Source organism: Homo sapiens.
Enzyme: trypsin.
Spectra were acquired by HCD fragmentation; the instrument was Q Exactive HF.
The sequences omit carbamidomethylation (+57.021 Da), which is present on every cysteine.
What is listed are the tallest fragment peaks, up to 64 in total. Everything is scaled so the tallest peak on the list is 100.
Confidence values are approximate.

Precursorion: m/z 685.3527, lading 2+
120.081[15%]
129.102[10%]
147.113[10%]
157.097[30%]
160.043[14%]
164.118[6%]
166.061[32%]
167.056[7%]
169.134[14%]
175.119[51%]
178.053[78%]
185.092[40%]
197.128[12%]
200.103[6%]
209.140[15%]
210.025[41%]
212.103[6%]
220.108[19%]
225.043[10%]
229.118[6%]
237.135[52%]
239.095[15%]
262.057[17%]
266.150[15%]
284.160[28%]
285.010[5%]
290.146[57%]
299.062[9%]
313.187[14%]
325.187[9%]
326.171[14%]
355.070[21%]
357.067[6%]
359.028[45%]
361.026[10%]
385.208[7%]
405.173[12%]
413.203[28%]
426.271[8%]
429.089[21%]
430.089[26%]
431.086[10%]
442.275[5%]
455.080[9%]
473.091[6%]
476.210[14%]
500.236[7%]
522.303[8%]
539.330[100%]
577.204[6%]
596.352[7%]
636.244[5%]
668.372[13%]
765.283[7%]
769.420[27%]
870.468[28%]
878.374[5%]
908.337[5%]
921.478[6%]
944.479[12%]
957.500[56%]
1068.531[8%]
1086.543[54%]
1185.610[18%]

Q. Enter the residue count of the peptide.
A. Length: 13 residues.

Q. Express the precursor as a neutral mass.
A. 1368.691 Da, obtained as 2 × (m/z − 1.00728).

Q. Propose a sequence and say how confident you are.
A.
1. SPVESTTEPPAVR [near certain, 99%]

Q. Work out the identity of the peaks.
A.
539.330 → y5
957.500 → y9
1086.543 → y10
175.119 → y1
185.092 → b2
157.097 → a2
284.160 → b3
413.203 → b4
870.468 → y8
769.420 → y7
1185.610 → y11
266.150 → b3-H2O
326.171 → internal PVE
169.134 → internal PV-CO
668.372 → y6
197.128 → internal PV
1068.531 → y10-H2O
522.303 → y5-NH3
385.208 → a4
500.236 → b5
229.118 → internal VE
442.275 → y4

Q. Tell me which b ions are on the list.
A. b2, b3, b4 and b5.